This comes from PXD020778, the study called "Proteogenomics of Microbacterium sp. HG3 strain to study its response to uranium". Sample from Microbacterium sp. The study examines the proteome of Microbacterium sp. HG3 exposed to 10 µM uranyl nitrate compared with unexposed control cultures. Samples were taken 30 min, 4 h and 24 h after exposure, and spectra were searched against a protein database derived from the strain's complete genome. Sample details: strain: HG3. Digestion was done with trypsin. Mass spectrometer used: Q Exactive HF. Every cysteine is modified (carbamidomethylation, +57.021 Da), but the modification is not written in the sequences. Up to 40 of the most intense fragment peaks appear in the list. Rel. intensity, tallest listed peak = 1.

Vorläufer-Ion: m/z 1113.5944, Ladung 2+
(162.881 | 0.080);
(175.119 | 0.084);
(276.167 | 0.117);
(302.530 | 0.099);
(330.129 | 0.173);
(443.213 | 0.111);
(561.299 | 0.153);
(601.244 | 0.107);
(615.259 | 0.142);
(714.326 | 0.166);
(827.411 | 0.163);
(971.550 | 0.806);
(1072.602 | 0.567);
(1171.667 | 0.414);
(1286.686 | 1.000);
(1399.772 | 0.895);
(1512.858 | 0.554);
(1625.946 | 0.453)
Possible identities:
1) GDVDDVLLLDVTPLSLGVETR 99%
Modified residues: none; Elemental formula: C97H164N24O35; Bond coverage: 10 of 20; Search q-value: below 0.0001
Labelled peaks: 175.119 y1, 276.167 y2, 330.129 int. DVD, 443.213 int. DDVL, 561.299 y5, 601.244 b6, 714.326 b7, 827.411 b8, 971.550 y9, 1072.602 y10, 1171.667 y11, 1286.686 y12, 1399.772 y13, 1512.858 y14, 1625.946 y15